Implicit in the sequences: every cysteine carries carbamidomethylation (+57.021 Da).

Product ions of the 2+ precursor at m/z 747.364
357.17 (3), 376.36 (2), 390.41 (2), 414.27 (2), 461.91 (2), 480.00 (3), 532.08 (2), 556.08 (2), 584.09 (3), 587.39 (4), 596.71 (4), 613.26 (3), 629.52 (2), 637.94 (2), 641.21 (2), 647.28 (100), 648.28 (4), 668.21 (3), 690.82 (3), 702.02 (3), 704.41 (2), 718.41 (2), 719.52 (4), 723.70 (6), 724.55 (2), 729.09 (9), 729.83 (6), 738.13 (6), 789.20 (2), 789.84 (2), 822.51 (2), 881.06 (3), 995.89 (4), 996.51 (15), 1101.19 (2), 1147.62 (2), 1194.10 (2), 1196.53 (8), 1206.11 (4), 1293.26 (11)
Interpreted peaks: y8 at 996.51, y10 +SI at 1196.53, y11 +P at 1293.26, y11++ at 647.28, y12++ +S at 690.82, b6 at 613.26, a4 at 357.17
Proposed sequence: LSPSIDENDFQTK
Certainty: 99%
Modifications: none
Monoisotopic mass: 1492.7046 Da
Share of listed intensity explained: 58%
Backbone bonds with an ion: 5 of 12
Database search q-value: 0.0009
Organism: Trichococcus patagoniensis

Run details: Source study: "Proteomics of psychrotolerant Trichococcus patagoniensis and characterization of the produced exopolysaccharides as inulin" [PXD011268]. Organism of origin: Trichococcus patagoniensis. Experimental condition: strain: DSM 18806T; material: cells; treatment: growth at 30 °C; extract: French press lysate, in-gel tryptic digest; fraction: gel slice d. Cleaved with trypsin. MS/MS on LTQ Orbitrap, fragmentation by CID. Fragment masses are of low resolution, good to about 0.5 m/z.